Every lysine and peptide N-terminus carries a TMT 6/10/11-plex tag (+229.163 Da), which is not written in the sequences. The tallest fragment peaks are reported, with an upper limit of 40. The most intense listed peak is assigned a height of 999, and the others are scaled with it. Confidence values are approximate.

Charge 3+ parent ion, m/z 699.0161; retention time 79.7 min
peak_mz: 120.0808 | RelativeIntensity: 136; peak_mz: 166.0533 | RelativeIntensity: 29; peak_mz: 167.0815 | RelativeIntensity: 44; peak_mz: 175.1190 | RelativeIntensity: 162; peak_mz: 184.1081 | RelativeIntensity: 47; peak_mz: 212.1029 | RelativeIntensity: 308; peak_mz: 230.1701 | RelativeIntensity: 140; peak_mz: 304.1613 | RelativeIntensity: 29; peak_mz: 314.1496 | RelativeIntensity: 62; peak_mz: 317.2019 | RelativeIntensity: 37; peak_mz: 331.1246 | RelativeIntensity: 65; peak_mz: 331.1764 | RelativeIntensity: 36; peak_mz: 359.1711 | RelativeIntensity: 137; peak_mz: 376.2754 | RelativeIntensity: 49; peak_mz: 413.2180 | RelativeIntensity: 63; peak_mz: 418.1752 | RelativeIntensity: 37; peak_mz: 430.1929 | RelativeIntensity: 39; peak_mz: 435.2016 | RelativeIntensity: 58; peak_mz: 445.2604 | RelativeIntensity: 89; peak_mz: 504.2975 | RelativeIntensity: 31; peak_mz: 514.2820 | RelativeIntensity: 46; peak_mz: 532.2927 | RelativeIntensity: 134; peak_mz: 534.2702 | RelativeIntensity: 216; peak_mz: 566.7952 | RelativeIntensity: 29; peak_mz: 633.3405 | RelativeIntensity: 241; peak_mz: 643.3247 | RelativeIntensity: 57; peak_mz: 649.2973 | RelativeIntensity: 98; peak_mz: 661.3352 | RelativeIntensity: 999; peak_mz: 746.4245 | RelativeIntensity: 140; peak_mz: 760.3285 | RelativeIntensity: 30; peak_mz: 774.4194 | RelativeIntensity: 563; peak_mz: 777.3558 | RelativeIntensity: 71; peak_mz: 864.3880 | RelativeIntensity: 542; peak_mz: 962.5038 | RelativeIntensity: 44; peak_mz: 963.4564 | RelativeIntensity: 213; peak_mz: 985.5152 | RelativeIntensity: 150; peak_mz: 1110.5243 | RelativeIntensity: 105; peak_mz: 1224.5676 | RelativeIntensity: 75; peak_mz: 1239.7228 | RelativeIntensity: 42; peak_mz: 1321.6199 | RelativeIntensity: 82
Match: SQSEIPNFVSQDVMER
Match confidence: 99%
Molecular formula: C86[13C]4H144N23[15N]O31S | Mass error: +0.5 ppm | Explained intensity: 93% | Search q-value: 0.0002 | From protein: UPF0389 protein CG9231 (CG9231, Q9VW12)
Annotation:
120.08 imm(F)
175.12 y1
184.11 int PN-CO
212.10 int PN
230.17 whole tag
304.16 y2
317.20 b1
331.12 int SQD
359.17 int PNF
418.18 y3-NH3
430.19 int VSQD
435.20 y3
445.26 b2
504.30 a3
514.28 b3-H2O
532.29 b3
534.27 y4
633.34 a4
643.32 b4-H2O
649.30 y5
661.34 b4
746.42 a5
760.33 y6-NH3
774.42 b5
777.36 y6
864.39 y7
963.46 y8
985.52 b7
1110.52 y9
1224.57 y10
1321.62 y11

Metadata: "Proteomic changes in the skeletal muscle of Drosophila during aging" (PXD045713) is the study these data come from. The sample comes from Drosophila melanogaster. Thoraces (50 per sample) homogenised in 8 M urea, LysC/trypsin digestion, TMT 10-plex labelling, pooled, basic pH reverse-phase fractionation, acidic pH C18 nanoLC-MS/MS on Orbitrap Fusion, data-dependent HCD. Experimental condition: run type: fraction series; strain: w1118; material: thorax (skeletal muscle), male; mixed conditions: age 1 week and 8 weeks; fraction: 9. Protein digestion was performed with trypsin. Fragment spectra were generated by HCD and measured on Orbitrap Fusion.